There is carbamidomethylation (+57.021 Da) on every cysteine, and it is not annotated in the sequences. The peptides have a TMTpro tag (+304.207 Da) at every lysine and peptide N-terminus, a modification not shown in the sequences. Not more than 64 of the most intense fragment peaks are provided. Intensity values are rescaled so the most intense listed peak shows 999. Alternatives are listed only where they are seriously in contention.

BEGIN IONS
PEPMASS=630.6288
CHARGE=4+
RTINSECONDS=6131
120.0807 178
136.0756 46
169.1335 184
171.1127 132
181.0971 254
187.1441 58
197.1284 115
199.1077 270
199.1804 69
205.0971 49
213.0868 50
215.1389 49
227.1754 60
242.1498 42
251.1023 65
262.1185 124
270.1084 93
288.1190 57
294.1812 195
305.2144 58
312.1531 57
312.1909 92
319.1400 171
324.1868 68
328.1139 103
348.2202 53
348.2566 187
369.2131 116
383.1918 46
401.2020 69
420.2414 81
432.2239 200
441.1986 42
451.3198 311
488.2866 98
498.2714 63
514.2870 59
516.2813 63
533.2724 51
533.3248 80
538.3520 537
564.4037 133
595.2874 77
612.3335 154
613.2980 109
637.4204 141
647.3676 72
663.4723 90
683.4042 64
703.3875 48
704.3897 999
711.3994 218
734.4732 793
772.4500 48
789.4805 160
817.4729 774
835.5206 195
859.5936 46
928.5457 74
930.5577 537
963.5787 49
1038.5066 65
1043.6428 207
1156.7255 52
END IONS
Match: DLNGILLLDTALQTPVSK
Probability: 99%
Calculated mass: 2518.4867 Da | Error: -0.3 ppm | Share of listed intensity explained: 65% | Cleavages seen: 14 of 17 | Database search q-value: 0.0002 | Protein match: Dual E2 ubiquitin-conjugating enzyme/E3 ubiquitin-protein ligase BIRC6 (Birc6, A0A0G2JZ53) | Taxon: Rattus norvegicus | Neutral mass: 2518.486 Da | Residues the ladder does not order: D9-L12
Assigned peaks:
169.1335  PV-CO internal
171.1127  GI internal
181.0971  TP-H2O internal
197.1284  PV internal
199.1077  TP internal
199.1804  IL-CO internal
227.1754  IL internal
242.1498  LQ internal
270.1084  DTA-H2O internal
288.1190  DTA internal
305.2144  intact tag
401.2020  LDTA internal
420.2414  b1
451.3198  y1
533.3248  b2
538.3520  y2
637.4204  y3
647.3676  b3
704.3897  b4
734.4732  y4
789.4805  a5
817.4729  b5
835.5206  y5
930.5577  b6
963.5787  y6
1043.6428  b7
1156.7255  b8

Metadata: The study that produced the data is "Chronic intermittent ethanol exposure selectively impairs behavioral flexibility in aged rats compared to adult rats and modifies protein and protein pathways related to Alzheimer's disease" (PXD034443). The sample was prepared from Rattus norvegicus. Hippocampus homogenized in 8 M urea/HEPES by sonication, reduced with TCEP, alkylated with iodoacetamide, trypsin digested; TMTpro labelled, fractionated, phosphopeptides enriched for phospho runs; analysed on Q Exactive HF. Recorded for this sample: material: hippocampus; time: aged (70 weeks old at start); tmt mix: ethanol gavage and water gavage rats; fraction: 12. Protein digestion was performed with trypsin. Spectra from Q Exactive HF.